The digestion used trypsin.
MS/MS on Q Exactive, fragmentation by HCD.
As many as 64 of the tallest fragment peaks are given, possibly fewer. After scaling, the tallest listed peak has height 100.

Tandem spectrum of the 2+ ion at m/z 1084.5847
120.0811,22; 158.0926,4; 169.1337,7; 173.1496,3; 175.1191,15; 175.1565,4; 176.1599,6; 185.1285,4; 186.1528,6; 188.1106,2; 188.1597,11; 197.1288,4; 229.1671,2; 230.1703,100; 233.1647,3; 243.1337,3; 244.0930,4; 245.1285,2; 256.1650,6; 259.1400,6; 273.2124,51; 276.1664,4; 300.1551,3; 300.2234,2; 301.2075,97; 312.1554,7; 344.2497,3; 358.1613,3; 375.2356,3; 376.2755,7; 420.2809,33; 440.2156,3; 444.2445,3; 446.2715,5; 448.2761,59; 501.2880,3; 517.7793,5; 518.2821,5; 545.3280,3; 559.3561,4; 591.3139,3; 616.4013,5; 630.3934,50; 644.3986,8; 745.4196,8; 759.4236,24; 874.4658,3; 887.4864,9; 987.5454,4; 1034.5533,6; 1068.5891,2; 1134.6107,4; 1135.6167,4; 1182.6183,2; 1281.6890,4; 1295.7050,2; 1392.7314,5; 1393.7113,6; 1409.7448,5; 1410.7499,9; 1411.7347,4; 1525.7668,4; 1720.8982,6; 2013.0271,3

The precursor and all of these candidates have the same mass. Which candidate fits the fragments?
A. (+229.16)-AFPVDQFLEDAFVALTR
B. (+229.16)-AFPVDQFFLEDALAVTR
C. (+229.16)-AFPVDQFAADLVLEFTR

Choice B ((+229.16)-AFPVDQFFLEDALAVTR).

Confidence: 0.99
Marked peaks: imm. F (120.0811) | y_1-NH3 (158.0926) | int(PV-CO) (169.1337) | y_1 (175.1191) | int(AL) (185.1285) | int(PV) (197.1288) | whole tag (230.1703) | int(LE) (243.1337) | int(DQ) (244.0930) | int(FP) (245.1285) | int(ALA) (256.1650) | y_2-NH3 (259.1400) | a_1 (273.2124) | y_2 (276.1664) | int(DAL) (300.1551) | b_1 (301.2075) | int(PVD) (312.1554) | int(LED) (358.1613) | y_3 (375.2356) | a_2 (420.2809) | int(PVDQ) (440.2156) | y_4 (446.2715) | b_2 (448.2761) | b_3 (545.3280) | y_5 (559.3561) | a_4 (616.4013) | y_6 (630.3934) | b_4 (644.3986) | y_7 (745.4196) | b_5 (759.4236) | y_8 (874.4658) | b_6 (887.4864) | y_9 (987.5454) | b_7 (1034.5533) | y_10 (1134.6107) | y_10 M+1 (1135.6167) | y_11 (1281.6890) | y_12 (1409.7448) | y_12 M+1 (1410.7499) | y_15 (1720.8982)